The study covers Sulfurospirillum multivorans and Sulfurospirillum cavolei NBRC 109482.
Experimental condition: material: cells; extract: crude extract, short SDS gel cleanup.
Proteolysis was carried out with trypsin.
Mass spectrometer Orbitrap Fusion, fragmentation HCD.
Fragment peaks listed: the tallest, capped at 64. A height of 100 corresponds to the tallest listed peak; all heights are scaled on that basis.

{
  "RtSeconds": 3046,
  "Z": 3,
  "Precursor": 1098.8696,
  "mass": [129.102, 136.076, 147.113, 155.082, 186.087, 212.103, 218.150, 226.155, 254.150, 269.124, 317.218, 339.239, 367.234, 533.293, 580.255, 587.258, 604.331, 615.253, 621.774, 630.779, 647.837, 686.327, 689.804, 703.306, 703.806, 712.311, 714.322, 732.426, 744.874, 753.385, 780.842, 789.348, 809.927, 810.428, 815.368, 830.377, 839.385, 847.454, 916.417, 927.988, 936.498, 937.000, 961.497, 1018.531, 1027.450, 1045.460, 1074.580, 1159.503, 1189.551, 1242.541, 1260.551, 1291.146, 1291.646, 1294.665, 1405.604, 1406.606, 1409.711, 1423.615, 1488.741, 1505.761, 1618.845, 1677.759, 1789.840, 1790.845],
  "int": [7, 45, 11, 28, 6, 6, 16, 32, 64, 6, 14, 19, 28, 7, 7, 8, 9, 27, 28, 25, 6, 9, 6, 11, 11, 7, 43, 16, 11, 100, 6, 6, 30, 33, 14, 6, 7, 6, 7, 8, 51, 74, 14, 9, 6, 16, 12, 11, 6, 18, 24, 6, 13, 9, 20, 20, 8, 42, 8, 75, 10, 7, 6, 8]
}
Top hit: ANYEHVTTENTYPGVLPNGYLNDKATDVAK 99%
Mods: none | Molecular formula: C145H220N38O50 | Intensity explained: 92%
Ion assignments: 147.113 (y1), 218.150 (y2), 317.218 (y3), 533.293 (y5), 604.331 (y6), 732.426 (y7), 847.454 (y8), 961.497 (y9), 1074.580 (y10), 1294.665 (y12), 647.837 (y12++), 1505.761 (y14), 753.385 (y14++), 1618.845 (y15), 809.927 (y15++), 936.498 (y18++), 1291.146 (y24++), 186.087 (b2), 615.253 (b5), 714.322 (b6), 815.368 (b7), 916.417 (b8), 1045.460 (b9), 1159.503 (b10), 580.255 (b10++), 1260.551 (b11), 630.779 (b11++), 1423.615 (b12), 712.311 (b12++), 789.348 (b14++), 1789.840 (b16), 129.102 (y1-H2O), 1488.741 (y14-NH3), 744.874 (y14-NH3++), 927.988 (y18-NH3++), 1027.450 (b9-H2O), 1242.541 (b11-H2O), 621.774 (b11-H2O++), 1405.604 (b12-H2O), 703.306 (b12-H2O++), 780.842 (b14-NH3++), 830.377 (b15-NH3++), 587.258 (a5), 686.327 (a6), 155.082 (PG internal), 212.103 (PN internal), 254.150 (PGV internal), 269.124 (PNG internal), 367.234 (PGVL internal), 136.076 (immonium Y), 703.806 (b12-H2O++ 13C), 810.428 (y15++ 13C), 937.000 (y18++ 13C), 1291.646 (y24++ 13C), 1406.606 (b12-H2O 13C), 1790.845 (b16 13C)